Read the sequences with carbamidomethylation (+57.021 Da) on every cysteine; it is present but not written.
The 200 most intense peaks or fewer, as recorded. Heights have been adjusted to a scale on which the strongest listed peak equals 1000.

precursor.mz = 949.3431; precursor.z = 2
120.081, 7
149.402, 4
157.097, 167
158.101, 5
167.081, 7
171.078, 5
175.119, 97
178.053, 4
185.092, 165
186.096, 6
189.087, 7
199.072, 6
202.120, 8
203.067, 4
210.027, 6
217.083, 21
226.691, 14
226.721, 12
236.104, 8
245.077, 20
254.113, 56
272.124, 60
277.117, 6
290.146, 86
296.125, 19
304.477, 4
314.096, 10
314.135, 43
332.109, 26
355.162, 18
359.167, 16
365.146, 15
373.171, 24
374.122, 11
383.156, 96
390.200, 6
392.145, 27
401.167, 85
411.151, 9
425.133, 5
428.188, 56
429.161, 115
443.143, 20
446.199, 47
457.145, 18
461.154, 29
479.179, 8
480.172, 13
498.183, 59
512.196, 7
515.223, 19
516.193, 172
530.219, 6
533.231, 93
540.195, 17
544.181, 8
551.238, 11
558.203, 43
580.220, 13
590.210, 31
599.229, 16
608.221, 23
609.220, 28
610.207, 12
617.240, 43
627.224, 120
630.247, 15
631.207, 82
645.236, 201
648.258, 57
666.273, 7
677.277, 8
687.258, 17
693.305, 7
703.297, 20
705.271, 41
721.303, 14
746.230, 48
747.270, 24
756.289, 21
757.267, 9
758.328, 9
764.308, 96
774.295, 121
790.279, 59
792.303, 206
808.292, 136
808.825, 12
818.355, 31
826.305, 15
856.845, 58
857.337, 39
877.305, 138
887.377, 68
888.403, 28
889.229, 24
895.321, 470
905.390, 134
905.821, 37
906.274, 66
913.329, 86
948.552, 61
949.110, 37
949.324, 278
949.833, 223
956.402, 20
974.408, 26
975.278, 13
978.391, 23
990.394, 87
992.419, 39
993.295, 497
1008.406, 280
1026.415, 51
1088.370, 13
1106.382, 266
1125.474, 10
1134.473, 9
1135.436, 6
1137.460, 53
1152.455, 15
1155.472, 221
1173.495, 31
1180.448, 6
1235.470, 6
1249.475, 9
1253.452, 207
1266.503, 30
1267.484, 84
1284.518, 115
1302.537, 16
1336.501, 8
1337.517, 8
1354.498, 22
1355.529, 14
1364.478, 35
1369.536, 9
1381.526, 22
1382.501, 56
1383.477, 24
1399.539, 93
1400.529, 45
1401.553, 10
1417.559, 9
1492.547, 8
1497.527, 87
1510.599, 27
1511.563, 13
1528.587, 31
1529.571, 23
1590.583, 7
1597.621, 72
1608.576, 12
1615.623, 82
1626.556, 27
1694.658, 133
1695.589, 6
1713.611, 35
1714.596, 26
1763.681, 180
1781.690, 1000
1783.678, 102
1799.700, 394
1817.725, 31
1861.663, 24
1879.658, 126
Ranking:
* SPSEDEFLSCDSSS[Phospho]DR [0.95]
PTMs: phosphorylation on S14; Theoretical neutral mass: 1896.6721 Da; Bonds covered: 15 of 15; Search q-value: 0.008; Protein match: Ubiquitin carboxyl-terminal hydrolase 20 (USP20, Q9Y2K6); Species: Homo sapiens; Neutral mass: 1896.672 Da
Explained peaks:
175.119 → y1
290.146 → y2
457.145 → y3
544.181 → y4
631.207 → y5
746.230 → y6
906.274 → y7
993.295 → y8
1106.382 → y9
1253.452 → y10
627.224 → y10++
1382.501 → y11
1497.527 → y12
1626.556 → y13
1713.611 → y14
905.821 → y15++
185.092 → b2
272.124 → b3
401.167 → b4
516.193 → b5
645.236 → b6
792.303 → b7
905.390 → b8
992.419 → b9
1152.455 → b10
1267.484 → b11
1354.498 → b12
359.167 → y3-H3PO4
446.199 → y4-H3PO4
533.231 → y5-H3PO4
648.258 → y6-H3PO4
808.292 → y7-H3PO4
889.229 → y7-NH3
895.321 → y8-H3PO4
975.278 → y8-H2O
1008.406 → y9-H3PO4
1088.370 → y9-H2O
1155.472 → y10-H3PO4
1284.518 → y11-H3PO4
1364.478 → y11-H2O
1399.539 → y12-H3PO4
1528.587 → y13-H3PO4
1615.623 → y14-H3PO4
1695.589 → y14-H2O
856.845 → y15-H3PO4++
167.081 → b2-H2O
254.113 → b3-H2O
383.156 → b4-H2O
498.183 → b5-H2O
774.295 → b7-H2O
887.377 → b8-H2O
974.408 → b9-H2O
1249.475 → b11-H2O
1336.501 → b12-H2O
157.097 → a2
373.171 → a4
617.240 → a6
764.308 → a7
189.087 → internal SE-CO
199.072 → internal SE-H2O
203.067 → internal DS
217.083 → internal SE
245.077 → internal ED
277.117 → internal EF
296.125 → internal PSE-H2O
314.096 → internal SED-H2O
314.135 → internal PSE
332.109 → internal SED
374.122 → internal EDE
390.200 → internal EFL
392.145 → internal DEF
429.161 → internal PSED
461.154 → internal SEDE
558.203 → internal PSEDE
705.271 → internal PSEDEF
120.081 → imm(F)
158.101 → a2 isotope
186.096 → b2 isotope

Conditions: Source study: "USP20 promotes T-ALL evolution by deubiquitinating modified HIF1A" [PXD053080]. The sample material stems from Homo sapiens. Sample details: material: cell lysate immunoprecipitate; genotype: USP20-Flag overexpression; treatment: anti-Flag (USP20-Flag) pull-down. The proteins had been digested by trypsin. Acquisition was done on Orbitrap Exploris 480. Note that fragments of known charge are reported as if singly charged.